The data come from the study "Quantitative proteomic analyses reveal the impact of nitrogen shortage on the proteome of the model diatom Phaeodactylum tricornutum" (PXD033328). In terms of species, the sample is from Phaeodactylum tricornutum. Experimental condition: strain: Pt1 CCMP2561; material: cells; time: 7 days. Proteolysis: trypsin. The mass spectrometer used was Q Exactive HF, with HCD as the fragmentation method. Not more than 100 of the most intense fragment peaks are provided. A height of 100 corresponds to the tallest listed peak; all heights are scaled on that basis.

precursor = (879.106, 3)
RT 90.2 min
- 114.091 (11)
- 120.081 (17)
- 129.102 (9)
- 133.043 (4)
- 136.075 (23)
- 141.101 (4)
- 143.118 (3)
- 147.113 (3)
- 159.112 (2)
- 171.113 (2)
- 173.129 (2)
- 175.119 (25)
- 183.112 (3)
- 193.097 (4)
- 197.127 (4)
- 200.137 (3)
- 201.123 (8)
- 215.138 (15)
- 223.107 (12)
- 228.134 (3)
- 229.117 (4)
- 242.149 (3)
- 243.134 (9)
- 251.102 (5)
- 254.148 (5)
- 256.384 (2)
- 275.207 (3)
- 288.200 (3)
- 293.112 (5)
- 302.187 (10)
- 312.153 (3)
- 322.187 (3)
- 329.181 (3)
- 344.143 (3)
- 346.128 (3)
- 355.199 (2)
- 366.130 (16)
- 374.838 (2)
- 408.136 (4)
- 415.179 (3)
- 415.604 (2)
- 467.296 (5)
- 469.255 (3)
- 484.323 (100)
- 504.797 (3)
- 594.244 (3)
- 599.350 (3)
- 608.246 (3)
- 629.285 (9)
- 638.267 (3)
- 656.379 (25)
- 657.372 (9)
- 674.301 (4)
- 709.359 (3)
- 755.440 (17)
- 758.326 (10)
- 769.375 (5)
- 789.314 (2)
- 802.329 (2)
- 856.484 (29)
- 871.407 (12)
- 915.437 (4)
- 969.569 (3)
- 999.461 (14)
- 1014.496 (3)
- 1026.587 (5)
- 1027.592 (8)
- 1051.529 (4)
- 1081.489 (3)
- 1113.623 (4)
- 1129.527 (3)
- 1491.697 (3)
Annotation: 175.119 is y1 +R, 288.200 is y2 +L, 484.323 is y4 +PV, 599.350 is y5 +D, 656.379 is y6 +G, 755.440 is y7 +V, 856.484 is y8 +T, 969.569 is y9 +L, 1026.587 is y10 +G, 1113.623 is y11 +S, 243.134 is b2 +LE, 415.179 is b4 +GD, 674.301 is b7 +TAS, 915.437 is b9 +IQ, 1014.496 is b10 +V, 467.296 is y4-NH3, 504.797 is y10-H2O++, 1051.529 is y20-H2O++, 769.375 is b8-H2O, 215.138 is a2, 143.118 is internal-GL-CO, 171.113 is internal-GL, 173.129 is internal-SI-CO, 183.112 is internal-SI-H2O, 197.127 is internal-PV, 200.137 is internal-QV-CO, 201.123 is internal-SI, 228.134 is internal-QV, 242.149 is internal-IQ, 293.112 is internal-YE, 312.153 is internal-DPV, 329.181 is internal-SIQ, 408.136 is internal-YED, 136.075 is immonium Y
Call: LEGDTASIQVYEDTSGLTVGDPVLR (near certain)
Modifications: none
Matched intensity: 61%
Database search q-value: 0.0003
Protein's organism: Phaeodactylum tricornutum
Measured neutral mass: 2634.296 Da
Order taken from the database: L1-E2, G3-D4, T5-S7, I8-Q9, Y11-T14, P22-V23